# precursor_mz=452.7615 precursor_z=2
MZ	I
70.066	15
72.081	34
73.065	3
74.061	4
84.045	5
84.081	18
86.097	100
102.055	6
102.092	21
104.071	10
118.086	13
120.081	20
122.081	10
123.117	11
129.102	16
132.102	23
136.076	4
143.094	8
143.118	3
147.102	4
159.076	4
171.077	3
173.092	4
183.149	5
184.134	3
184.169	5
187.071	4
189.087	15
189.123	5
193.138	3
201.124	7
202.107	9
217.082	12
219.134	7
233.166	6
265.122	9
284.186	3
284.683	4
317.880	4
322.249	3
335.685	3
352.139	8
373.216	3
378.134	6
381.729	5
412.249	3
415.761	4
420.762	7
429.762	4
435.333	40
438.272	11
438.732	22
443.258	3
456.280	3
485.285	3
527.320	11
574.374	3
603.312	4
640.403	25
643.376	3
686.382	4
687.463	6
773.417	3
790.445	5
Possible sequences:
  KDIVALM[Oxidation]V: 95%
Monoisotopic mass: 903.5099 Da; Precursor mass error: -1.6 ppm; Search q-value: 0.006; Taxon: Homo sapiens; Residues whose order the peaks leave open: K1-V4
Fragment annotation:
72.081 → V immonium
84.081 → K-NH3 immonium
86.097 → L/I immonium
118.086 → y1
201.124 → y2-CH4SO
265.122 → y2
420.762 → prec-CH4SO²⁺
438.272 → b4-H2O
456.280 → b4
527.320 → b5
640.403 → b6

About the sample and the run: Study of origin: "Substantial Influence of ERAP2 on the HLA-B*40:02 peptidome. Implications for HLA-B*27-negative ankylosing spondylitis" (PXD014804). Sample source (organism): Homo sapiens. The sample: strain: HMy2.C1R transfected with HLA-B*40:02; material: B lymphoblastoid cells; extract: HLA class I-bound peptides (W6/32 immunoaffinity, acid elution). Measurement was carried out with no protease digestion. Mass spectrometer Q Exactive, fragmentation HCD.